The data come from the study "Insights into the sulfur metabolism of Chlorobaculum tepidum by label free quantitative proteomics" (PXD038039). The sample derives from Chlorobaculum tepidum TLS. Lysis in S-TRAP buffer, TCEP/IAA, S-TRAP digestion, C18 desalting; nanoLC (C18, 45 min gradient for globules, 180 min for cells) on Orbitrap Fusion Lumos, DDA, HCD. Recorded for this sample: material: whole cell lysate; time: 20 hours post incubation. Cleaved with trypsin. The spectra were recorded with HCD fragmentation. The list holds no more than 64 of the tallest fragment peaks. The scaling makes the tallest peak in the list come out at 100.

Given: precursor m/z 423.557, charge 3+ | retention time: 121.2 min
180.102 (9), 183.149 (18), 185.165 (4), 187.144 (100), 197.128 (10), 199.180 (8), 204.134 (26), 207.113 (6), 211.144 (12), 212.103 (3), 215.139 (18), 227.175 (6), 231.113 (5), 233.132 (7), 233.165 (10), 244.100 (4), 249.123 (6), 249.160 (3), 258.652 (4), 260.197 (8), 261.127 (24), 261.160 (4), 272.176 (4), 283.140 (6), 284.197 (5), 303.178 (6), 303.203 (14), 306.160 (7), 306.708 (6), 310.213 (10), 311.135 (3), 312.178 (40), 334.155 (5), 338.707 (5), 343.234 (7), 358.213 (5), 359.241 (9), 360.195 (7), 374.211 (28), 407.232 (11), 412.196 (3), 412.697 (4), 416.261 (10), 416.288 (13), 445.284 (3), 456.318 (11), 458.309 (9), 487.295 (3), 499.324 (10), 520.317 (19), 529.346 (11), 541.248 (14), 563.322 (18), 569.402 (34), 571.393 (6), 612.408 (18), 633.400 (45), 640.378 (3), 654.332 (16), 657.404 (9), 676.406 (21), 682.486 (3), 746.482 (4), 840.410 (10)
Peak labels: 312.178 y2, 541.248 y4, 654.332 y5, 840.410 y6, 412.196 y6-NH3^2
Top hit: APLFWINDHR
Confidence in the match: 90%
Modified residues: none | Explained intensity: 11% | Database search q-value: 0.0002 | Protein match: Hydrogenase/sulfur reductase, gamma subunit (hydG-1, Q8KB97) | Position in protein: 126-135 | Taxon: Chlorobaculum tepidum | Neutral mass: 1267.649 Da
Further peaks fit a co-eluting peptide: GLLM[Oxidation]LVGK (2+, m/z 423.76): 204.134 y2, 284.197 b3, 303.203 y3, 416.288 y4, 563.322 y5, 676.406 y6